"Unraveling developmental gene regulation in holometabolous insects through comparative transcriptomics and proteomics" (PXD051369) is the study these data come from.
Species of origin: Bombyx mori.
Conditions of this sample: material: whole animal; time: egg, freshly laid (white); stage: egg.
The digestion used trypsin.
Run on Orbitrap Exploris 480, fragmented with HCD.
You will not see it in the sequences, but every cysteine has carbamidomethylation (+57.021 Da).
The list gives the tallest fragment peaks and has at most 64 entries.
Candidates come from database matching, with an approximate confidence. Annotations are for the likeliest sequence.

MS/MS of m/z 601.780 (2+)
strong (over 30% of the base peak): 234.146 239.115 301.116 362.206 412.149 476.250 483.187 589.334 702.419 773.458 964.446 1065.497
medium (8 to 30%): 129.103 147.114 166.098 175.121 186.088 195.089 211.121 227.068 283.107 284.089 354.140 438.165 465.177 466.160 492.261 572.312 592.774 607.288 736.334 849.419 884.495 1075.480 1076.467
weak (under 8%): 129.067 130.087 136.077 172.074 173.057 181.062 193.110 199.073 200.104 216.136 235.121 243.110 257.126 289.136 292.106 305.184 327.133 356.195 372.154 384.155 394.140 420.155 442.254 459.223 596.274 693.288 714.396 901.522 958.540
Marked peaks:
- 175.12: y1
- 492.26: y4
- 607.29: y5
- 736.33: y6
- 849.42: y7
- 964.45: y8
- 1065.50: y9
- 239.12: b2
- 354.14: b3
- 596.27: b5
- 289.14: y2-17
- 693.29: b6-18
- 211.12: a2
- 592.77: p-18^2
Best match: HTDLEDSVMR
ID confidence: almost certain, 99%
Also possible: -
Modified residues: none
Molecular formula: C48H79N15O19S
Calculated monoisotopic mass: 1201.5397 Da
Matched intensity: 24%
Bond coverage: 7 of 9
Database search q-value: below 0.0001
Protein: Tetraspanin (693101, Q2F5V7)
Location: 109-118
Neutral mass: 1201.545 Da